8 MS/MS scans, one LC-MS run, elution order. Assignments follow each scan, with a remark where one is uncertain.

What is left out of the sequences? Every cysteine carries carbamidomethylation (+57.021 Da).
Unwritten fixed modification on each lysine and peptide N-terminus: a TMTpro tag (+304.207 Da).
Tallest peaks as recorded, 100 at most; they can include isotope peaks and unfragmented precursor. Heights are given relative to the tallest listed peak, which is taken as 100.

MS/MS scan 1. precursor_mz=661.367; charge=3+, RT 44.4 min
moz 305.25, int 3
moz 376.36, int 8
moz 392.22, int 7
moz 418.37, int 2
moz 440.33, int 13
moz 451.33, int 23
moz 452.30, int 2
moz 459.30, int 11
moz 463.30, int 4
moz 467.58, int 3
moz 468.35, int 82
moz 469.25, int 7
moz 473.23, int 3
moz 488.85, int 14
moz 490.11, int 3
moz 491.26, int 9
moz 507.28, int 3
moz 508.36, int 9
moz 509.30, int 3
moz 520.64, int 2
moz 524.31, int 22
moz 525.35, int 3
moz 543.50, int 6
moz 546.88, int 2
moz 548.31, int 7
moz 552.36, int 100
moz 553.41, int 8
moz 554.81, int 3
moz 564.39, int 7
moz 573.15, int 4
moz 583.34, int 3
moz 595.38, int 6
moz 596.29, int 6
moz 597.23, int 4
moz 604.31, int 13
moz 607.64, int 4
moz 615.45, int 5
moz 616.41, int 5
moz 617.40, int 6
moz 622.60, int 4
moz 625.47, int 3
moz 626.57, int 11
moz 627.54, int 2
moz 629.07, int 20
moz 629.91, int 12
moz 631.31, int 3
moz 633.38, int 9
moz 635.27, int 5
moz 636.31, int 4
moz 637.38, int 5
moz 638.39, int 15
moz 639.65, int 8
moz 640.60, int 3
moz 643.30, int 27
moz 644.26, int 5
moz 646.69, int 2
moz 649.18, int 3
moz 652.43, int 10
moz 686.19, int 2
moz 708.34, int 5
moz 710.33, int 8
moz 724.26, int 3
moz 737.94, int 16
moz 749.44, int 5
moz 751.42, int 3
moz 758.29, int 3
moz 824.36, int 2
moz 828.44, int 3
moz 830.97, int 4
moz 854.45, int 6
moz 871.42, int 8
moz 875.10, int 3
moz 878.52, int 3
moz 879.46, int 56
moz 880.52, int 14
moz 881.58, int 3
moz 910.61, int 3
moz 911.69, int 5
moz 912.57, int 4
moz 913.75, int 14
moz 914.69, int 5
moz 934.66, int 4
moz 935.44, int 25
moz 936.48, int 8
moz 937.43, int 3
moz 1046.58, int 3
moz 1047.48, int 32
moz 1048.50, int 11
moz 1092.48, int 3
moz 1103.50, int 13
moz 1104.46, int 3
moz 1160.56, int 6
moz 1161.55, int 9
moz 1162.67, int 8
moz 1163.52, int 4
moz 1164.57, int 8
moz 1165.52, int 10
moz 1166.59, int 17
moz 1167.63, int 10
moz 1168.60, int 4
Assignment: SVM[Oxidation]LQPAPQDSGK
Est. probability: 0.99
Backbone bonds with an ion: 11 of 12 | Source protein: S-arrestin (SAG, P10523) | Protein positions: 133-145 | Measured neutral mass: 1981.079 Da | Peptide ends: one end was not made by the enzyme | Order not fixed by the main ion series: P8-Q9
Ions assigned: b1 (392.22), b5^2 (440.33), y1 (451.33), y1+i (452.30), y6-H2O^2 (459.30), a2 (463.30), y6^2 (468.35), b6^2 (488.85), b2 (491.26), y2 (508.36), y2+i (509.30), b7^2 (524.31), y8^2 (552.36), y3 (595.38), b3 (638.39), y4 (710.33), b4 (751.42), b5 (879.46), b5+i (880.52), y6 (935.44), y6+i (936.48), b7 (1047.48), b7+i (1048.50), y8 (1103.50), y8+i (1104.46)

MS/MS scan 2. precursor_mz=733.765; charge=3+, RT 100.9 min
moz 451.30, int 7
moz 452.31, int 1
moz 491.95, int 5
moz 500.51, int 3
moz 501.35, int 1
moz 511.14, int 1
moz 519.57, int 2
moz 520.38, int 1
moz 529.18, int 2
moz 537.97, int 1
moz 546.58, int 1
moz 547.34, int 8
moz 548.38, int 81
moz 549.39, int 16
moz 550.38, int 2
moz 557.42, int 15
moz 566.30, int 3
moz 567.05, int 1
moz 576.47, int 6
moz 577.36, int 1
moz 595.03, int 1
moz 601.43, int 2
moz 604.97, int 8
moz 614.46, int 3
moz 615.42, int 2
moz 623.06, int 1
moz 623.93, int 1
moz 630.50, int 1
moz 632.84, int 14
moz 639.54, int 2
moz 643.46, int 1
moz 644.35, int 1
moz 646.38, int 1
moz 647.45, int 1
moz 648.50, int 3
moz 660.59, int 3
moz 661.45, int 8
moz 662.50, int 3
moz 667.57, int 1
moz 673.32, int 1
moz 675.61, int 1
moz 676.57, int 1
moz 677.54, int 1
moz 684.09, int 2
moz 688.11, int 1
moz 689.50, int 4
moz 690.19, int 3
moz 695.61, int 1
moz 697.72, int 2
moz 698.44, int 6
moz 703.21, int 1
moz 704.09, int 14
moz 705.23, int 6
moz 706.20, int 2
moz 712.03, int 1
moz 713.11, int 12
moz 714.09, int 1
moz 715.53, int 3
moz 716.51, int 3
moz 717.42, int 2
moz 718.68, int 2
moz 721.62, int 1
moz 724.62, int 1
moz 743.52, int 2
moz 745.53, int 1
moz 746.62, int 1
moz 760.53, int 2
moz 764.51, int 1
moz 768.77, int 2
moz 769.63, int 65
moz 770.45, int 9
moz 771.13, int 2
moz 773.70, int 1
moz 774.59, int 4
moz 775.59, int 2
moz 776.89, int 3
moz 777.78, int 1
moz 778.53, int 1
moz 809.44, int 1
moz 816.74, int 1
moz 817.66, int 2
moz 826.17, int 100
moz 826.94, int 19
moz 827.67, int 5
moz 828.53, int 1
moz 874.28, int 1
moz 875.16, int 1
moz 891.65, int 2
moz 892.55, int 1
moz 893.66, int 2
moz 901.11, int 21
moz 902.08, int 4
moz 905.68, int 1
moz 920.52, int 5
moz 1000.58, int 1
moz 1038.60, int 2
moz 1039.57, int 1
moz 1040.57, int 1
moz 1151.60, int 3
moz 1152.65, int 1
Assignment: ELCALFIGSELLPK via the M+1 peak
Est. probability: 0.99
Backbone bonds with an ion: 9 of 13 | Source protein: Threonine synthase-like 2 (THNSL2, Q86YJ6) | Protein positions: 57-70 | Measured neutral mass: 2198.273 Da (M+1 peak) | Order not fixed by the main ion series: E1-L2, C3-F6
Ions assigned: y1 (451.30), y1+i (452.31), b2 (547.34), y2 (548.38), y2+i (549.39), b7^2 (576.47), b8^2 (604.97), b9^2 (648.50), y3 (661.45), y3+i (662.50), b10-H2O^2 (704.09), b10^2 (713.11), b11^2 (769.63), y4 (774.59), y4+i (775.59), b12^2 (826.17), b6 (1038.60), b6+i (1039.57), b7 (1151.60), b7+i (1152.65)

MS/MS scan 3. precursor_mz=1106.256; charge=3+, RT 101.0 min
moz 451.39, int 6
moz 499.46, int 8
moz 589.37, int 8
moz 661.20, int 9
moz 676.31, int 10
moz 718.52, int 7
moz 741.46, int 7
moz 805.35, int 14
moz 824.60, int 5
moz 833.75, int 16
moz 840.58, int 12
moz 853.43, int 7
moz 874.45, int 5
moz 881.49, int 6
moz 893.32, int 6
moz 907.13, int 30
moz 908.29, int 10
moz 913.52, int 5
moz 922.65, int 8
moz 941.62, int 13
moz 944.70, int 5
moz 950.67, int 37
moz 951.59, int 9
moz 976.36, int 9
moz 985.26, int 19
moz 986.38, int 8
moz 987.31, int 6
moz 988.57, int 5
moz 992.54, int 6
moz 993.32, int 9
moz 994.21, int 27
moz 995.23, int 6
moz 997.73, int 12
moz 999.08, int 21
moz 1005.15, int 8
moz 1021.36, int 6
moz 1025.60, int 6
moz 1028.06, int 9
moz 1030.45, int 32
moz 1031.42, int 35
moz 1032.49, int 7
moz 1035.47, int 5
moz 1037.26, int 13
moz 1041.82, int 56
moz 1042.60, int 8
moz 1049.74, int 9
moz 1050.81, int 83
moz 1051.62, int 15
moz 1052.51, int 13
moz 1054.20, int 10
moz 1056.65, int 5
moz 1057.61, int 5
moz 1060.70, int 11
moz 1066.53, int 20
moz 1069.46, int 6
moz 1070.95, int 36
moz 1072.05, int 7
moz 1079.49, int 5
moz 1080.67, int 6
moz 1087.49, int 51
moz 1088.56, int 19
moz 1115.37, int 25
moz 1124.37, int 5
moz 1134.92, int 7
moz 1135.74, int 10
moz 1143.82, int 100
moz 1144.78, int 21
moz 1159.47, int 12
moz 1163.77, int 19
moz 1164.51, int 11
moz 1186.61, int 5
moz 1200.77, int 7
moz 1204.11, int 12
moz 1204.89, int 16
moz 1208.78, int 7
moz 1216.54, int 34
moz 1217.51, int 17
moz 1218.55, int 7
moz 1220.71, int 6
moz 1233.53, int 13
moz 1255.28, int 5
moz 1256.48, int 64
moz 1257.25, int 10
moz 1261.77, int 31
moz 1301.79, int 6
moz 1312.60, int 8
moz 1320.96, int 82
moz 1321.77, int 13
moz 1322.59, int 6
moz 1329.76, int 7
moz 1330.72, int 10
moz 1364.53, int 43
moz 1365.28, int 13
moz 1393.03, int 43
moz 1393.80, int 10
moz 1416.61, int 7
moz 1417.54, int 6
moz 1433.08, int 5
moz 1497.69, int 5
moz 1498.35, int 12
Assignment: FLKPLIDTEFSSIEGPGAESGPIDST via the M+1 peak
Est. probability: 0.99
Backbone bonds with an ion: 15 of 25 | Source protein: Cyclic nucleotide-gated channel alpha-1 (CNGA1, P29973) | Protein positions: 661-686 | Measured neutral mass: 3315.746 Da (M+1 peak) | Order not fixed by the main ion series: F1-K3, P4-I6, T8-E9, P16-G17, P22-T26
Ions assigned: b3^2 (499.46), y6 (589.37), b6^2 (661.20), y7 (676.31), b7^2 (718.52), y8 (805.35), b9^2 (833.75), b10^2 (907.13), b11^2 (950.67), b12^2 (994.21), b3 (997.73), y11 (1030.45), b13-H2O^2 (1041.82), b13^2 (1050.81), y12-H2O (1069.46), y12 (1087.49), y12+i (1088.56), b14^2 (1115.37), b15^2 (1143.82), y13 (1216.54), y13+i (1217.51), b17^2 (1220.71), b18^2 (1256.48), b6 or b19^2 (1320.96), y14 (1329.76), b20^2 (1364.53), b21^2 (1393.03), y15 (1416.61), y15+i (1417.54)

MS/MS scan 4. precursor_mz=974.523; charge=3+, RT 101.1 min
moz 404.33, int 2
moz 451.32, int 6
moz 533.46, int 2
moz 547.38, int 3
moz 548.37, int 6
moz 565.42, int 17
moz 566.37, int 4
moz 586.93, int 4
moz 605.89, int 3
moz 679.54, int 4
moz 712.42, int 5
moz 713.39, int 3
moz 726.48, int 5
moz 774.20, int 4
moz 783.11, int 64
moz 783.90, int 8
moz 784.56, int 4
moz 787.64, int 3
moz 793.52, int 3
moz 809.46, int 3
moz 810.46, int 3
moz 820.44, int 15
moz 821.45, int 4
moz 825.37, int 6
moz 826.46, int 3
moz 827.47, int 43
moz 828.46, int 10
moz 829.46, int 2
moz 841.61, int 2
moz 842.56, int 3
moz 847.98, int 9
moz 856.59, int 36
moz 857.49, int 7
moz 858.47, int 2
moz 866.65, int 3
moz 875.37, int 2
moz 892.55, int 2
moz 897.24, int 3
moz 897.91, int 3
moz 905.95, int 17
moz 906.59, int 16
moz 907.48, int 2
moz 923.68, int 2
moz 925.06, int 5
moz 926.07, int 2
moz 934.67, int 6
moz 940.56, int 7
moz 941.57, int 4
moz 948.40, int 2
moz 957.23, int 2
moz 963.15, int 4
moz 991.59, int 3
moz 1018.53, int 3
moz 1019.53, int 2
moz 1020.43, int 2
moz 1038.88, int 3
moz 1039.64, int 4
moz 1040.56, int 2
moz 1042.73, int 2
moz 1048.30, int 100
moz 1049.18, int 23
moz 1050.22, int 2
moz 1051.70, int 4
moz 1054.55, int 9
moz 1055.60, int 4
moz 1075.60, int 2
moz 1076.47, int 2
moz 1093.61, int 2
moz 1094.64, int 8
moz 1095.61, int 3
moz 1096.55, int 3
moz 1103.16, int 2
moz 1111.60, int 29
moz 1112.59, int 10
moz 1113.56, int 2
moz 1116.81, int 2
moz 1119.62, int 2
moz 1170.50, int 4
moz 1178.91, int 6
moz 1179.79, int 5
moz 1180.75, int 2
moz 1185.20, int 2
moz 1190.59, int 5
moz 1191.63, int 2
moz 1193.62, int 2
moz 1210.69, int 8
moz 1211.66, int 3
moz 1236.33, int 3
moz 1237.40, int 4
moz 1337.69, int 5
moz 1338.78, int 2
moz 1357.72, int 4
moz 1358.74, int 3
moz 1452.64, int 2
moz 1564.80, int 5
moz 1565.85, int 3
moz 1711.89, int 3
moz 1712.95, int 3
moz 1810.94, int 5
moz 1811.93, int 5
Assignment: VEGTEPTTAFNLFVGNLN[Deamidated]FNK
Est. probability: 0.80
Not ruled out: VEGTEPTTAFNLFVGNLNFN[Deamidated]K - 0.15
Source protein: Nucleolin (NCL, P19338) | Protein positions: 298-318 | Measured neutral mass: 2920.547 Da
Ions assigned for the leading candidate: b1 (404.33), y1 (451.32), y2-H2O (547.38), y2-NH3 (548.37), y2 (565.42), y2+i (566.37), y8^2 (605.89), y3 (712.42), y3+i (713.39), b11^2 (726.48), b12^2 (783.11), y4-H2O (809.46), b5 (820.44), b5+i (821.45), y4 (827.47), y4+i (828.46), b13^2 (856.59), y12^2 (866.65), b14^2 (905.95), b15^2 (934.67), y5 (940.56), y5+i (941.57), b16^2 (991.59), b7 (1018.53), b17^2 (1048.30), y16^2 (1051.70), y6 (1054.55), y6+i (1055.60), y7-H2O (1093.61), y7-NH3 (1094.64), y7-NH3+i (1095.61), y7 (1111.60), y7+i (1112.59), b8 (1119.62), b9 (1190.59), b9+i (1191.63), y8 (1210.69), y8+i (1211.66), b10 (1337.69), b10+i (1338.78), y9 (1357.72), y9+i (1358.74), b12 (1564.80), b12+i (1565.85), b13 (1711.89), b13+i (1712.95), b14 (1810.94), b14+i (1811.93)

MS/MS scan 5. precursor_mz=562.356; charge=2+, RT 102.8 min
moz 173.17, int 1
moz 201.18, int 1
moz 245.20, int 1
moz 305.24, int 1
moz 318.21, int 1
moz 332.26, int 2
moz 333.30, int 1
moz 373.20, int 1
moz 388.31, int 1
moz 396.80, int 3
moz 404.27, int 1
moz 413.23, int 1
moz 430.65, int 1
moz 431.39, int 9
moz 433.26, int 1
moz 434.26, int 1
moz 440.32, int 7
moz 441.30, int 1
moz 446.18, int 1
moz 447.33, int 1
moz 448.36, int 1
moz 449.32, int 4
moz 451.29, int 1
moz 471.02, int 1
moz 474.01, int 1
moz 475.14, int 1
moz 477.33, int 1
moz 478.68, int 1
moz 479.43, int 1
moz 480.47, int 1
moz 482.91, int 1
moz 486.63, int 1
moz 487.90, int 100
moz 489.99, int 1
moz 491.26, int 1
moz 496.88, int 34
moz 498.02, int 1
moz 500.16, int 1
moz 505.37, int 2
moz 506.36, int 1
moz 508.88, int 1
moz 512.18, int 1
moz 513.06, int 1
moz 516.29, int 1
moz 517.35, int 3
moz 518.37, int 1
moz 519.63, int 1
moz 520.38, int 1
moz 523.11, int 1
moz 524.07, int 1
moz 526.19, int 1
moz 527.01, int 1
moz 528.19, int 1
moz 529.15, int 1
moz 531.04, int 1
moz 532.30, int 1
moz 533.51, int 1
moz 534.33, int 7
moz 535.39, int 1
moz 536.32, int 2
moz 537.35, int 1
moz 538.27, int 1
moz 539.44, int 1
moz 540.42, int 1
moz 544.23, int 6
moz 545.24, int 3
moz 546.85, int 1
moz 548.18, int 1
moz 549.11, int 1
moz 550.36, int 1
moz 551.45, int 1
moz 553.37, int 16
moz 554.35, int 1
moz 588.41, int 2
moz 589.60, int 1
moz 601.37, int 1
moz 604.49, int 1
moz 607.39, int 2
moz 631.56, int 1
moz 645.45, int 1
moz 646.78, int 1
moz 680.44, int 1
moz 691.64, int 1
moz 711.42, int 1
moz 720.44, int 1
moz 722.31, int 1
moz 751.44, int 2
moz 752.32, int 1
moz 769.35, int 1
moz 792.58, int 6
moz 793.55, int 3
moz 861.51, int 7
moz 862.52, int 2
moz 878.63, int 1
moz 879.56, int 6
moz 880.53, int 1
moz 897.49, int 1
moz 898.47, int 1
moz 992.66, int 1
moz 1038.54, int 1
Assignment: VIAGFSLL
Est. probability: 0.75
Measured neutral mass: 1122.697 Da
Ions assigned: b2 (517.35), prec-H2O^2 (553.37), b3 (588.41), b3+i (589.60), y6 (607.39), b5 (792.58), b5+i (793.55), b6-H2O (861.51), b6-H2O+i (862.52), b6 (879.56), b6+i (880.53)

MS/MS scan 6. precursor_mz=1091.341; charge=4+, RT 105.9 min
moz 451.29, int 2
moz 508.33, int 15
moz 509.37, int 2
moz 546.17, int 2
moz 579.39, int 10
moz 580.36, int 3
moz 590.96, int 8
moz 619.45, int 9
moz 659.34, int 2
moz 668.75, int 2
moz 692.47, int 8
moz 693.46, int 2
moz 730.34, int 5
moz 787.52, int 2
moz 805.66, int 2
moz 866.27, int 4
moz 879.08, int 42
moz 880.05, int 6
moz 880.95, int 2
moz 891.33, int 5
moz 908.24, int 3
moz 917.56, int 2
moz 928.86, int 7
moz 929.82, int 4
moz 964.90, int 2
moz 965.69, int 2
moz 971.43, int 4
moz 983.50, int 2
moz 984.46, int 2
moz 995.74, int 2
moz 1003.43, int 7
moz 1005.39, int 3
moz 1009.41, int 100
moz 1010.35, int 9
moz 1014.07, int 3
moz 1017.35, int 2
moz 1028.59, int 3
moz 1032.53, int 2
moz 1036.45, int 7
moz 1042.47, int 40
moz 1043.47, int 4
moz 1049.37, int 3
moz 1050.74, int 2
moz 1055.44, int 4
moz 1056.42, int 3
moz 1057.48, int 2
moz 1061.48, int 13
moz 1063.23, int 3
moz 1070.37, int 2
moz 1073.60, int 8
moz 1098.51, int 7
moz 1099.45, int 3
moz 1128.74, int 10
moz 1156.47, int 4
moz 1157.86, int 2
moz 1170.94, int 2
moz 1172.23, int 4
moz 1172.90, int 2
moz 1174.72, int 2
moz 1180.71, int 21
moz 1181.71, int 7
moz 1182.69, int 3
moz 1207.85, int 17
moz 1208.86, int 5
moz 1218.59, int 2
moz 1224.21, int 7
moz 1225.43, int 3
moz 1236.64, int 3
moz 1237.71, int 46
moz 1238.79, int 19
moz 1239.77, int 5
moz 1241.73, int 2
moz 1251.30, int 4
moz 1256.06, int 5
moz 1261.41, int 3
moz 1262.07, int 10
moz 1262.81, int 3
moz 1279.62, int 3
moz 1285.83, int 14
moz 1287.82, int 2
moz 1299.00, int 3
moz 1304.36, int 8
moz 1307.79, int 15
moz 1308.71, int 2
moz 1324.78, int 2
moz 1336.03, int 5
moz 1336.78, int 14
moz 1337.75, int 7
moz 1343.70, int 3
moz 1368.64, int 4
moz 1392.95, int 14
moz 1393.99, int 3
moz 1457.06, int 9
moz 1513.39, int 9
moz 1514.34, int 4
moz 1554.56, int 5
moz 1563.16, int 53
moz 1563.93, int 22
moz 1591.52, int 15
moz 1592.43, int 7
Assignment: FCEELDPEKPSDSLSASLGLQLVGPYDILAGK via the M+1 peak
Est. probability: 0.98
Backbone bonds with an ion: 15 of 31 | Source protein: Histone PARylation factor 1 (HPF1, Q9NWY4) | Protein positions: 59-90 | Measured neutral mass: 4361.335 Da (M+1 peak) | Order not fixed by the main ion series: F1-L5, P7-K9, P10-L14, S15-L18, G19-L20, P25-D27
Ions assigned: y1 (451.29), y2 (508.33), y2+i (509.37), y3 (579.39), y3+i (580.36), y9^2 (619.45), y4 (692.47), y4+i (693.46), y5-H2O (787.52), y5 (805.66), b9^2 (879.08), b5 (983.50), b6 (1098.51), b6+i (1099.45), b14^2 (1128.74), y8 (1180.71), y8+i (1181.71), b16^2 or y29^3 (1207.85), y9 (1237.71), y9+i (1238.79), b18^2 (1307.79), y10 (1336.78), y10+i (1337.75), b20^2 (1392.95), b21^2 (1457.06), b22^2 (1513.39), b23^2 (1563.16), b24^2 (1591.52)

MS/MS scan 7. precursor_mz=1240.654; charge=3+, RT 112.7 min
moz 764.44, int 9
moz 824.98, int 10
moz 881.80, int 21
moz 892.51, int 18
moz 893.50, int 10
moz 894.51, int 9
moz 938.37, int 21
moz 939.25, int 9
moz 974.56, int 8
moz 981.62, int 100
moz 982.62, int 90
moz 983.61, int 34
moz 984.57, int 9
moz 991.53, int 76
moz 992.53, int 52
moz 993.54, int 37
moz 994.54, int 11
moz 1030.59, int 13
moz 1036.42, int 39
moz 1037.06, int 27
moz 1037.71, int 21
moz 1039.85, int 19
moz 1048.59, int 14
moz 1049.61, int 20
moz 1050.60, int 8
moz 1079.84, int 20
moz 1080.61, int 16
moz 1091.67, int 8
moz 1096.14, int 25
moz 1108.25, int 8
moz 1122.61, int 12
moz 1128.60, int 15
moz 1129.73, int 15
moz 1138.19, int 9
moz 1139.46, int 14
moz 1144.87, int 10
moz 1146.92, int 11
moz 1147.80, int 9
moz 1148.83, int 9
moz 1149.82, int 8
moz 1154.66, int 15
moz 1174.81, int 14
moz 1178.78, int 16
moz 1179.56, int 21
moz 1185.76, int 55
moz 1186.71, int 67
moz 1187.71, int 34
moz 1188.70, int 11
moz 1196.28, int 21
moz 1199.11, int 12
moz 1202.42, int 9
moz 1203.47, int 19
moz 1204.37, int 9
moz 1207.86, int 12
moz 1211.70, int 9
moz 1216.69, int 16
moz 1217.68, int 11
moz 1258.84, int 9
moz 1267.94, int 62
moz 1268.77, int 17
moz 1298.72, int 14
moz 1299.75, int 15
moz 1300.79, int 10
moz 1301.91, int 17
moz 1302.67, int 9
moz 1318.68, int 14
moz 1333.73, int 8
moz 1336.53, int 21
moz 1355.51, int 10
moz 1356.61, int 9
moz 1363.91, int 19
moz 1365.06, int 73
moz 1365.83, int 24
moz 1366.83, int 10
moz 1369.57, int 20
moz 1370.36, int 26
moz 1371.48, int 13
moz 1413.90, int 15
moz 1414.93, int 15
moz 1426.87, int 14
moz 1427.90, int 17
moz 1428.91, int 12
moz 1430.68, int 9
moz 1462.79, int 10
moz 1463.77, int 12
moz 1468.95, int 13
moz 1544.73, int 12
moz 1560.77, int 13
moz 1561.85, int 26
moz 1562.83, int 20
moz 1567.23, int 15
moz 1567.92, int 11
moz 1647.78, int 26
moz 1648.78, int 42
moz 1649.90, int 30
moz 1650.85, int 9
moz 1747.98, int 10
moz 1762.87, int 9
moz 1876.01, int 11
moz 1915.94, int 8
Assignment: LCADGAVGPATN[Deamidated]ESPGIDYVQIGFPPLLSIVSR via the M+1 peak
Est. probability: 0.85
Backbone bonds with an ion: 13 of 32 | Source protein: Gem-associated protein 2 (GEMIN2, O14893) | Protein positions: 153-185 | Measured neutral mass: 3718.940 Da (M+1 peak) | Order not fixed by the main ion series: L1-D4, G5-A6, P9-A10, T11-E13, P15-I17, D18-V20, P25-R33
Ions assigned: b4 (764.44), b6 (892.51), b6+i (893.50), b7-NH3 (974.56), y9 (981.62), b7 (991.53), b7+i (992.53), b8-H2O (1030.59), y19^2 (1036.42), b8 (1048.59), y20^2 (1079.84), y10 (1128.60), y11 (1185.76), b10 (1216.69), b10+i (1217.68), b22^2 (1267.94), y12 (1298.72), y26^2 (1365.06), y13 (1426.87), b13-NH3 (1544.73), b13 (1561.85), b13+i (1562.83), b14 (1648.78), b14+i (1649.90), b17 (1915.94)

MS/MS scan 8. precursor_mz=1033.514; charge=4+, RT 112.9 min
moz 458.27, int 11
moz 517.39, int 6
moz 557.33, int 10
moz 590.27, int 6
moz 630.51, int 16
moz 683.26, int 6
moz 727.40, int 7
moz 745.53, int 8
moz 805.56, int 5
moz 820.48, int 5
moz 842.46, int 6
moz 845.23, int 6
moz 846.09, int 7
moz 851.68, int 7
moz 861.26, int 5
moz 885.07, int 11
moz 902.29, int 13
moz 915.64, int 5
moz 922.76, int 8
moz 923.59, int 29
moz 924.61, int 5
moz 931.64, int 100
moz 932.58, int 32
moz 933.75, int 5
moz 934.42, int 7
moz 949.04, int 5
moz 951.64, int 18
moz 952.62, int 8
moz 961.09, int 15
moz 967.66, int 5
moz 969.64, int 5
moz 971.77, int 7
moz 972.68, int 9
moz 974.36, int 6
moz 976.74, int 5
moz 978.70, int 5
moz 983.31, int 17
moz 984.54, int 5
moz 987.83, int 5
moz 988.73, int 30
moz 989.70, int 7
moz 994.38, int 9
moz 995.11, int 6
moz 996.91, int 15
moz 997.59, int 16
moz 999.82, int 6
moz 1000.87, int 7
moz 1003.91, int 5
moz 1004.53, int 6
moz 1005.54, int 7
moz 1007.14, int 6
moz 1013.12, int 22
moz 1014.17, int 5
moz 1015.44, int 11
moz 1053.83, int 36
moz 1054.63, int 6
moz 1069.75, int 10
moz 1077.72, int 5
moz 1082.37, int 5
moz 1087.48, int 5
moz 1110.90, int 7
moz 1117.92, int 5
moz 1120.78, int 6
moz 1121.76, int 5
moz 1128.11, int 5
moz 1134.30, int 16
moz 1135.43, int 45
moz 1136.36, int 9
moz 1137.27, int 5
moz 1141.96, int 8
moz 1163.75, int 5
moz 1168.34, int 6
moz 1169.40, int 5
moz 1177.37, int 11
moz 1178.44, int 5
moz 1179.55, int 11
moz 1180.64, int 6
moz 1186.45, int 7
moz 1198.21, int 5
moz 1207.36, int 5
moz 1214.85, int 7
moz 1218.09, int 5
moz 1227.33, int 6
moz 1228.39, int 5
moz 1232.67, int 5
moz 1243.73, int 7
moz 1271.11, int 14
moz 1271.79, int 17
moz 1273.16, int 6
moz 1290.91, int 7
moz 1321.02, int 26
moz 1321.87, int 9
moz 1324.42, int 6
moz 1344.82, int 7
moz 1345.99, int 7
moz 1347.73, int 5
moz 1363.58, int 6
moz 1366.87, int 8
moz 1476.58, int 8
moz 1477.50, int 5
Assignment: VILPGMTACIECTLELYPPQVNFPMCTIASM[Oxidation]PR via the M+1 peak
Est. probability: 0.85
Backbone bonds with an ion: 10 of 32 | Source protein: NEDD8-activating enzyme E1 catalytic subunit (UBA3, Q8TBC4) | Protein positions: 212-244 | Measured neutral mass: 4130.027 Da (M+1 peak) | Order not fixed by the main ion series: V1-I2, G5-M6, T7-E11, C12-L14, E15-L16, P18-F23, P24-M25, C26-R33
Ions assigned: b2 (517.39), b3 (630.51), b4 (727.40), b11^2 (745.53), b6 (915.64), y16^2 (931.64), y8 (951.64), y8+i (952.62), a7 (988.73), y17^2 (1013.12), b16^2 (1053.83), y18^2 or b8-H2O (1069.75), y19^2 (1134.30), b17^2 (1135.43), y10 (1179.55), y10+i (1180.64), y22^2 (1321.02)

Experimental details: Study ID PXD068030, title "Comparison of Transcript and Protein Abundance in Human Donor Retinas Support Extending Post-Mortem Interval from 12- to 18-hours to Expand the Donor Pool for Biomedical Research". Sample from Homo sapiens. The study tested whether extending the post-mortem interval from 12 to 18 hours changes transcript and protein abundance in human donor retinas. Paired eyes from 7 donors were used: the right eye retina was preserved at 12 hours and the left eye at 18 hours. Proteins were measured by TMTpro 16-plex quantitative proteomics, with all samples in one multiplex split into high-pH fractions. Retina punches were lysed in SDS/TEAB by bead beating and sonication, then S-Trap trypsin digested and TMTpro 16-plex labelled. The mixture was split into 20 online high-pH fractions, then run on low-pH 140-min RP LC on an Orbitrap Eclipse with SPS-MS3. Experimental condition: material: retina (macular punch inferior to fovea); mixed in multiplex: post-mortem interval 12 h and 18 h, 7 donors; fraction: high pH fraction 32% acetonitrile. Digestion of the proteins employed trypsin. Setup: Orbitrap Eclipse, CID. Fragment m/z values are accurate only to about 0.5.